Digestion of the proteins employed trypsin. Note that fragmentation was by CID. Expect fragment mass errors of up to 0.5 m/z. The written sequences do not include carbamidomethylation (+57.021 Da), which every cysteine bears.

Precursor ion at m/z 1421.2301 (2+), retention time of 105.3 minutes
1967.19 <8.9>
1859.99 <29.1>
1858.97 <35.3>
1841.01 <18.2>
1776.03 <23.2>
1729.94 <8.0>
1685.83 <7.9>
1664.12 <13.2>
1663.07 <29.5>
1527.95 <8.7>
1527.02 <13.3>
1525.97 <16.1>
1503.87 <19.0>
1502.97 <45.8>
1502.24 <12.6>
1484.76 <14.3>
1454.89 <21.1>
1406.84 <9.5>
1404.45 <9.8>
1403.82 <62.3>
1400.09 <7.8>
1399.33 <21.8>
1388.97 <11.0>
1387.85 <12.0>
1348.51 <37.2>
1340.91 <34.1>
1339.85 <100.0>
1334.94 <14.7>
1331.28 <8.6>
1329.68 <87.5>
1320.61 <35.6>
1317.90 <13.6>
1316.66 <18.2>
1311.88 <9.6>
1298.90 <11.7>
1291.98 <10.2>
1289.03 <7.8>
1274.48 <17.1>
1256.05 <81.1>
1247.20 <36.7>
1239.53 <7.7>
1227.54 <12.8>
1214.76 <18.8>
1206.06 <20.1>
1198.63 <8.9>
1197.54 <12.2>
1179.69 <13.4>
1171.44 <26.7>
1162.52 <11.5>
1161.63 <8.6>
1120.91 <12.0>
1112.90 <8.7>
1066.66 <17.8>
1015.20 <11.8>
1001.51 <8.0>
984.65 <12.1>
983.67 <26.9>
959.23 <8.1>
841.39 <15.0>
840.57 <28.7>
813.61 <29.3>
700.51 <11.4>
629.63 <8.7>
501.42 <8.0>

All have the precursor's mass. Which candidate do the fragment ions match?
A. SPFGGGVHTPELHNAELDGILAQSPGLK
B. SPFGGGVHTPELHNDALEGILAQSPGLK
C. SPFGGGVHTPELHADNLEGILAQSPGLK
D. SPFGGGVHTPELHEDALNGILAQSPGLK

It's C: SPFGGGVHTPELHADNLEGILAQSPGLK. Matched b and y ions per candidate: 25 for A, 26 for B, 30 for C and 24 for D.

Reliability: very strong, 99%
Peak assignments:
* 501.42 = y_5
* 700.51 = y_7
* 813.61 = y_8
* 983.67 = y_10
* 1339.85 = y_13
* 1454.89 = y_14
* 1525.97 = y_15
* 1663.07 = y_16
* 1776.03 = y_17
* 1120.91 = y_21++
* 1256.05 = y_25++
* 1329.68 = y_26++
* 840.57 = b_9
* 1066.66 = b_11
* 1179.69 = b_12
* 1316.66 = b_13
* 1387.85 = b_14
* 1502.97 = b_15
* 1729.94 = b_17
* 1858.97 = b_18
* 1015.20 = b_20++
* 1214.76 = b_24++
* 1348.51 = b_27++
* 1161.63 = b_12-H2O
* 1484.76 = b_15-H2O
* 1841.01 = b_18-H2O
* 841.39 = b_9 M+1
* 984.65 = y_10 M+1
* 1340.91 = y_13 M+1
* 1388.97 = b_14 M+1
* 1503.87 = b_15 M+1
* 1527.02 = y_15 M+1
* 1664.12 = y_16 M+1
* 1859.99 = b_18 M+1